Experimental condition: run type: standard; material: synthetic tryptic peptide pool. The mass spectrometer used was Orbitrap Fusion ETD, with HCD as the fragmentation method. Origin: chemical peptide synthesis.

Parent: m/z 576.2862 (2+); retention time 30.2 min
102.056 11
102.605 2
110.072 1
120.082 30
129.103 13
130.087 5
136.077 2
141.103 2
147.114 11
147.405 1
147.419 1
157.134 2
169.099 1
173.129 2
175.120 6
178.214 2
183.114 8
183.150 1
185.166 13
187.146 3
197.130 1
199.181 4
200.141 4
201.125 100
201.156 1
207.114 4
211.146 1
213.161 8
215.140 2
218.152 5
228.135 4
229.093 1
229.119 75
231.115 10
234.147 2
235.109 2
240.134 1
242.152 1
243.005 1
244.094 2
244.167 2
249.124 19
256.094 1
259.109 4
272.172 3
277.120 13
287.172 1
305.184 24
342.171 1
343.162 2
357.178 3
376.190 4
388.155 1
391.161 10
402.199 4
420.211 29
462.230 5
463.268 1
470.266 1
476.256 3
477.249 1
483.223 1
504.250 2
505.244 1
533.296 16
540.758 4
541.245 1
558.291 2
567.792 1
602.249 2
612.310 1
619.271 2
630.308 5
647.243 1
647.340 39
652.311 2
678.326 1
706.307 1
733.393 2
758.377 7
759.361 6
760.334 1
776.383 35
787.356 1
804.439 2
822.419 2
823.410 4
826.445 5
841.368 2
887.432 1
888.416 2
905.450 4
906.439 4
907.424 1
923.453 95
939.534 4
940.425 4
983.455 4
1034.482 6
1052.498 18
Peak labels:
  102.056 E immonium
  120.082 F immonium
  129.103 y1-H2O
  130.087 y1-NH3
  147.114 y1
  200.141 y2-H2O
  201.125 a2
  218.152 y2
  228.135 internal-NI
  229.119 b2
  244.094 internal-EN
  249.124 internal-EF-CO
  259.109 internal-EF-H2O
  277.120 internal-EF
  287.172 y3-H2O
  305.184 y3
  343.162 internal-NID
  357.178 internal-ENI
  376.190 b3
  391.161 internal-FEN
  402.199 y4-H2O
  420.211 y4
  462.230 y8(2+)
  504.250 internal-FENI
  533.296 y5
  602.249 b5-NH3
  619.271 b5
  630.308 y6-NH3
  647.340 y6
  758.377 y7-H2O
  759.361 y7-NH3
  776.383 y7
  905.450 y8-H2O
  906.439 y8-H2O 13C
  923.453 y8
  1034.482 y9-H2O
  1052.498 y9
Candidates, best first:
- VEFENIDSAK (prob. 99%)
Mods: none | Chemical formula: C50H78N12O19 | Calculated mass: 1150.5506 Da | Precursor mass error: +6.3 ppm | Share of listed intensity explained: 80% | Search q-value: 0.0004 | Specificity: one end was not made by the enzyme | Order not shown by the fragments: none